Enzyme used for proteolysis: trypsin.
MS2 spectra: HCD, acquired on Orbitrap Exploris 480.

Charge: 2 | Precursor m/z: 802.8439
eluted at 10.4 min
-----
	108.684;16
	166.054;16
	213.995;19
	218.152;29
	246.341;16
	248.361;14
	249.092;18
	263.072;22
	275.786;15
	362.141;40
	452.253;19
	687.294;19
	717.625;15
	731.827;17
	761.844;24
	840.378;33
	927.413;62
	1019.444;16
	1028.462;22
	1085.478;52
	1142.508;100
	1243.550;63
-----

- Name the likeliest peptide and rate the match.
  VDM[Oxidation]TGGTSGSEDAYAK [99%]

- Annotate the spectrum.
  * 218.152 = y2
* 452.253 = y4
* 840.378 = y8
* 927.413 = y9
* 1028.462 = y10
* 1085.478 = y11
* 1142.508 = y12
* 1243.550 = y13
* 362.141 = b3
* 249.092 = int M[Oxidation]T
* 263.072 = int DM[Oxidation]